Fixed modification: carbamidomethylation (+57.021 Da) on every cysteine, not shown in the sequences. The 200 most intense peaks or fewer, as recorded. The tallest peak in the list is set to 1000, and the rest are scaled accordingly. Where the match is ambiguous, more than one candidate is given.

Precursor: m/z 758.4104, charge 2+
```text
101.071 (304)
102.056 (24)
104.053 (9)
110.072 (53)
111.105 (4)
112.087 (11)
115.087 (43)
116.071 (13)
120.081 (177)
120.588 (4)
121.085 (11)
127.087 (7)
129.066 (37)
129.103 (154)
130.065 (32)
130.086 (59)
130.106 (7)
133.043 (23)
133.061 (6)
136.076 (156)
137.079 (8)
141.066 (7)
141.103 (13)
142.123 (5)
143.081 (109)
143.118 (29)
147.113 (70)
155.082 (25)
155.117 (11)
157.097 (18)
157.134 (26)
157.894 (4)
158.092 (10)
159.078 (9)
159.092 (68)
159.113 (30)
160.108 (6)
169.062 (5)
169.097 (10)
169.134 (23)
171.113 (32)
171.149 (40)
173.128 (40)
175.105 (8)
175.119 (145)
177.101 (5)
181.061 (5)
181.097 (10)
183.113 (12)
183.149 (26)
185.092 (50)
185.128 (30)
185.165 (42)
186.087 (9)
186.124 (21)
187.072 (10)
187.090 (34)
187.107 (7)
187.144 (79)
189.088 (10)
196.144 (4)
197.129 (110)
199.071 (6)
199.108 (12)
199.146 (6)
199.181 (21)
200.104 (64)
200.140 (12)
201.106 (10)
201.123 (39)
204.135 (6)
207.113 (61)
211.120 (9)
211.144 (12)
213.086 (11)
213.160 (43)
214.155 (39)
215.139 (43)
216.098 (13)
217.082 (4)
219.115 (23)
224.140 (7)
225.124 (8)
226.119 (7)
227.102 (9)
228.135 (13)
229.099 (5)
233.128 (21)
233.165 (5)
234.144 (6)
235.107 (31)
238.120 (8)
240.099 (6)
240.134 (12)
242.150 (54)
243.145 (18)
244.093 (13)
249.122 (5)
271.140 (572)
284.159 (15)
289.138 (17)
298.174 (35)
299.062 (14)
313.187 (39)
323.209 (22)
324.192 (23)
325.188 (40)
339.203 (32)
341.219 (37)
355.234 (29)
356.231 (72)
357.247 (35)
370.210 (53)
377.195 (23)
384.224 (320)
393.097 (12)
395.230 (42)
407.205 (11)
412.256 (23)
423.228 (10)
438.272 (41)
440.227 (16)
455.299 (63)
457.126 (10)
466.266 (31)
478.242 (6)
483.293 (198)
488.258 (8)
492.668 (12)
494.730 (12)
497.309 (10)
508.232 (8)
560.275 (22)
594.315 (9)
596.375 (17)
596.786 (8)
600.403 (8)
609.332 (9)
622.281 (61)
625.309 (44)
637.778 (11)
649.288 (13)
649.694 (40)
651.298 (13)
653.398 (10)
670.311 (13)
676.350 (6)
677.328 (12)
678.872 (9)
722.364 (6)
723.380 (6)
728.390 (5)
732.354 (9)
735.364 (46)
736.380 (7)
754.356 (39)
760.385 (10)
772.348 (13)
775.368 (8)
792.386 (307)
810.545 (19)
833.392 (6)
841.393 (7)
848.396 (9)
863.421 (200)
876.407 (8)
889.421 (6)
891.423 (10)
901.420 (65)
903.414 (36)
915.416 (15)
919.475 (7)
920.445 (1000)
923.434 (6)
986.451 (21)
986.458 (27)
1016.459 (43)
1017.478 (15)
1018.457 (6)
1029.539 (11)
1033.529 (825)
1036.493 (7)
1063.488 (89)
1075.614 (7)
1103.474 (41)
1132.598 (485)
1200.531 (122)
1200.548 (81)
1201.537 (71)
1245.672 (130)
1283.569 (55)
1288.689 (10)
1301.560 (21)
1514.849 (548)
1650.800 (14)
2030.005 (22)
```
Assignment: AAQIVIGAGINMAMR
Match probability: 0.99
Modified residues: none | Chemical formula: C64H114N20O18S2 | Share of listed intensity explained: 57% | Source protein: Bifunctional ligase/repressor BirA (birA, P06709) | Residues: 198-212 | Protein's organism: Escherichia coli | Termini: one end was not made by the enzyme
Peak annotations:
  920.445 y9
  1033.529 y10
  271.140 b3
  1132.598 y11
  384.224 b4
  792.386 y7
  101.071 imm(Q)
  863.421 y8
  483.293 b5
  175.119 y1
  1245.672 y12
  143.081 b2
  356.231 a4
  200.104 int(AQ)
  455.299 a5
  622.281 y5
  242.150 int(QI)
  735.364 y6
  213.160 int(IV)
  115.087 a2
  185.165 int(IV-CO)
  214.155 int(QI-CO)
  313.187 int(AQI)
  129.066 int(GA)
  341.219 int(QIV)
  903.414 y9-NH3
  171.113 int(IG)
  466.266 b5-NH3
  143.118 int(IG-CO)
  412.256 int(AQIV)
  377.195 y3
  243.145 a3
  596.375 b6
  228.135 int(IN)
  200.140 int(IN-CO)
  112.087 imm(R-NH3)
  158.092 y1-NH3
  653.398 b7
  201.106 int(AQ) isotope
  104.053 imm(M)
  186.087 int(GAG)

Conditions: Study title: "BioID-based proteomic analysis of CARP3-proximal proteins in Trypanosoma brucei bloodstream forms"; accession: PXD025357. Material from Trypanosoma brucei was analysed. Sample details: material: cells; time: bloodstream form. The protease here was trypsin. Acquisition instrument: Q Exactive. Where isotope peaks gave a fragment's charge, it was converted to its singly charged m/z.